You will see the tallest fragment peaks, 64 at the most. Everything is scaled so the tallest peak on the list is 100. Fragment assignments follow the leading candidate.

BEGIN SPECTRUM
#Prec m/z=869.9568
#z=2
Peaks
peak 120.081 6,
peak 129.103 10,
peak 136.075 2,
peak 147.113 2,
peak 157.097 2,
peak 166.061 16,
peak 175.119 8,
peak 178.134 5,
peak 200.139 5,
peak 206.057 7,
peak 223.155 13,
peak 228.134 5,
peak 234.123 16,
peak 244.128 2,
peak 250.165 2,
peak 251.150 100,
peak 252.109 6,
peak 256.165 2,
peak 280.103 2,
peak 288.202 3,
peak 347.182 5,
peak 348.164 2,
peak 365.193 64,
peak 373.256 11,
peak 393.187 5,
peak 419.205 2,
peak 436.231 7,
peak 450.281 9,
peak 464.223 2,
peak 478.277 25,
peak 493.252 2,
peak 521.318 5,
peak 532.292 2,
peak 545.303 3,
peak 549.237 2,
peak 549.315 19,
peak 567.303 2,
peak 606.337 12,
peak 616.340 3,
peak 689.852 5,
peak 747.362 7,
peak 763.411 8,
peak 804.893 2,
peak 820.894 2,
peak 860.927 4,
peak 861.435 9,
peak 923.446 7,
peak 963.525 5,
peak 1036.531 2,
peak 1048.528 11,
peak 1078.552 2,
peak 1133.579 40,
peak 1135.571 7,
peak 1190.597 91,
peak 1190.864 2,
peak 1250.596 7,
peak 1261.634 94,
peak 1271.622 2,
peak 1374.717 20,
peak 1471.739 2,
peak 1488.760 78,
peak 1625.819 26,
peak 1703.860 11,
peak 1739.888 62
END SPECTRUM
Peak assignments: 175.119 [y1], 373.256 [y3], 545.303 [y5], 616.340 [y6], 763.411 [y7], 923.446 [y8], 1036.531 [y9], 1133.579 [y10], 1190.597 [y11], 1261.634 [y12], 1374.717 [y13], 1488.760 [y14], 1625.819 [y15], 251.150 [b2], 365.193 [b3], 478.277 [b4], 549.315 [b5], 606.337 [b6], 1471.739 [y14-17], 804.893 [y15-17^2], 347.182 [b3-18], 348.164 [b3-17], 532.292 [b5-17], 223.155 [a2], 450.281 [a4], 521.318 [a5], 861.435 [prec-17^2], 200.139 [int(NI-28)], 228.134 [int(NI)], 252.109 [int(HN)], 436.231 [int(HNIA)], 120.081 [imm(F)]
Match: LHNIAGPLC[Carbamidomethyl]FAGDVVR 0.99
PTMs: carbamidomethylation on C9
Chemical formula: C77H123N23O21S
Precursor mass error: +0.3 ppm
Intensity explained: 76%
Protein: Orn/DAP/Arg decarboxylase 2 N-terminal domain-containing protein (NEMVEDRAFT_v1g237274, A7SHW6)
Protein's organism: Nematostella vectensis
Neutral mass: 1737.899 Da

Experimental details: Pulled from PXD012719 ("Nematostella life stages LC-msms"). The sample was sourced from Nematostella vectensis. Protease for the digest: trypsin. The experiment used Q Exactive as its mass spectrometer. Charge deconvolution was applied to those fragments whose charge was readable.